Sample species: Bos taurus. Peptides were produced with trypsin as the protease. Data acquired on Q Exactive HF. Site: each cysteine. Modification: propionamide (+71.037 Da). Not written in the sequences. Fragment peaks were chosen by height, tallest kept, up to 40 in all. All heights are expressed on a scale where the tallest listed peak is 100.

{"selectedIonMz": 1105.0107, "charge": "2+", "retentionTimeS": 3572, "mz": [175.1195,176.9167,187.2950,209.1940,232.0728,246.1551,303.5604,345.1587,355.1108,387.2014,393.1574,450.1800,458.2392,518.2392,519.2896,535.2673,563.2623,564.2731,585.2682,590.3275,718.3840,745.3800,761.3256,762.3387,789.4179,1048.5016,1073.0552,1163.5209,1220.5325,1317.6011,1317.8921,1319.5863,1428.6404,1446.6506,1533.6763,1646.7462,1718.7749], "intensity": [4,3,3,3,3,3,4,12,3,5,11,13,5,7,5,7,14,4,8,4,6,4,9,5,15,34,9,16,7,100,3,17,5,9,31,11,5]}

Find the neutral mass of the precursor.
2208.007 Da [(m/z − 1.00728) × 2].

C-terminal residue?
Arginine, symbol R.

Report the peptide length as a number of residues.
Its length is 23 residues.

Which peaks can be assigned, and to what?
175.1195 = y1 +R; 246.1551 = y2 +A; 519.2896 = y5 +ATT; 590.3275 = y6 +A; 718.3840 = y8 +GA; 789.4179 = y9 +A; 1048.5016 = y12 +GSD; 1163.5209 = y13 +N[Deamidated]; 1220.5325 = y14 +G; 1317.6011 = y15 +P; 1446.6506 = y16 +E; 1533.6763 = y17 +S; 1646.7462 = y18 +L; 345.1587 = b3 +IGC; 563.2623 = b5 +FA; 1428.6404 = y16-18; 745.3800 = b7-18; 535.2673 = a5; 232.0728 = int(GC); 393.1574 = int(CFA); 450.1800 = int(GCFA)

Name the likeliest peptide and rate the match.
IGCFALSEPGN[Deamidated]GSDAGAAATTAR (confidence 0.99)

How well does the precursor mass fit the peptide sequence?
The computed m/z is 1105.0131; the error is therefore -2.2 ppm.

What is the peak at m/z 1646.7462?
m/z 1646.7462 is labelled y18, which refers to the last 18 residues (LSEPGNGSDAGAAATTAR), charge 1+.

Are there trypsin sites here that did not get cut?
No site was missed.